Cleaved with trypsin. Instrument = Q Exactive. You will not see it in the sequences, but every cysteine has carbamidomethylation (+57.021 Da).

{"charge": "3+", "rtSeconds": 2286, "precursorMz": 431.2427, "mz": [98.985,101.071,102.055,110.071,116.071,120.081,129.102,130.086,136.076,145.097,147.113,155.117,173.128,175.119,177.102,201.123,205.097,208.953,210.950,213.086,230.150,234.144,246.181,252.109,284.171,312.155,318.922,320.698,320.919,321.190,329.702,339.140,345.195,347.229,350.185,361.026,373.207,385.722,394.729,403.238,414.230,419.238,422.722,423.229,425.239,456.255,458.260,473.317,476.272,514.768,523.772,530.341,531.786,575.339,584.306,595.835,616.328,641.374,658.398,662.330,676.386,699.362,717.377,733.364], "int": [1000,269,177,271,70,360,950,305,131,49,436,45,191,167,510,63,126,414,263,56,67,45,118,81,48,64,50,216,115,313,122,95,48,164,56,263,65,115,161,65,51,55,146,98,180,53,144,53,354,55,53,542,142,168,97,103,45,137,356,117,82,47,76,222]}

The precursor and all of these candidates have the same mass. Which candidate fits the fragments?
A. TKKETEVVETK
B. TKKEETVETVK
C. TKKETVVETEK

Choice B (TKKEETVETVK).

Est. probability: 0.99
Fragment annotation:
102.055 E immonium
129.102 y1-H2O
130.086 y1-NH3
147.113 y1
230.150 b2
246.181 y2
347.229 y3
350.185 b6-H2O^2
425.239 p-H2O^3
458.260 y4-H2O
476.272 y4
514.768 b9-H2O^2
523.772 b9^2
531.786 y9^2
575.339 y5
595.835 y10^2
616.328 b5
676.386 y6
699.362 b6-H2O
717.377 b6